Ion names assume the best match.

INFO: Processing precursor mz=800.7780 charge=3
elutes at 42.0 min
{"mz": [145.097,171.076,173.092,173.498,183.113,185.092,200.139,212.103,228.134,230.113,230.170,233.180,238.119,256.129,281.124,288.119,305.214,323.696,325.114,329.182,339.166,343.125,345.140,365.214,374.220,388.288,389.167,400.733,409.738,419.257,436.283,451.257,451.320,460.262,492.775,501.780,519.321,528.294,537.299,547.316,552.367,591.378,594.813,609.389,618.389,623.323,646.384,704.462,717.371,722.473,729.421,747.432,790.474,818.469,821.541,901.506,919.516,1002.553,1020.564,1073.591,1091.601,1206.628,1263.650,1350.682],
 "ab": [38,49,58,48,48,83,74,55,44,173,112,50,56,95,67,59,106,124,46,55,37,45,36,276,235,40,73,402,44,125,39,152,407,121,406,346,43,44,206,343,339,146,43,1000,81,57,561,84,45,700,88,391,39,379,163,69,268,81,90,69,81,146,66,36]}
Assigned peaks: 609.39 -> y3 | 722.47 -> y4 | 646.38 -> b3 | 451.32 -> y1 | 747.43 -> b4 | 818.47 -> b5 | 547.32 -> b2 | 552.37 -> y2 | 919.52 -> b6 | 230.11 -> int. TQ | 821.54 -> y5 | 1206.63 -> b9 | 591.38 -> y3-H2O | 419.26 -> b1 | 305.21 -> cleaved tag | 1020.56 -> b7 | 729.42 -> b4-H2O | 704.46 -> y4-H2O | 1002.55 -> b7-H2O | 1091.60 -> b8 | 618.39 -> a3 | 200.14 -> int. QV-CO | 389.17 -> int. TTAD | 1073.59 -> b8-H2O | 901.51 -> b6-H2O | 1263.65 -> b10 | 288.12 -> int. TAD | 173.09 -> int. TA | 212.10 -> int. TQ-H2O | 329.18 -> int. QVT | 228.13 -> int. QV | 519.32 -> a2 | 790.47 -> a5 | 145.10 -> int. TA-CO | 345.14 -> int. TADG | 1350.68 -> b11
Proposed sequence: (+304.21)-NQVTATTADGSTQVIGTK(+304.21)
Certainty: 0.99
Mods: a TMTpro tag on the N-terminus and a TMTpro tag on K18 | Chemical formula: C89[13C]14H176N24[15N]4O36 | Theoretical neutral mass: 2399.3153 Da | Mass error: -1.3 ppm | Share of listed intensity explained: 66% | Bonds covered: 16 of 17 | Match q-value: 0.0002 | From protein: Dihydrolipoyl dehydrogenase, mitochondrial (Dld, Q6P6R2)

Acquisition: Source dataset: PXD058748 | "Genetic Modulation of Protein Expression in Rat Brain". Taxon: Rattus norvegicus. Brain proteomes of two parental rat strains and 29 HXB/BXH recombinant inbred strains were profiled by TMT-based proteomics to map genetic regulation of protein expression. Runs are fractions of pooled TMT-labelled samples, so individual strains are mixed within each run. Sample conditions: material: whole brain. The proteins had been digested by trypsin. Acquired on Orbitrap Fusion with HCD.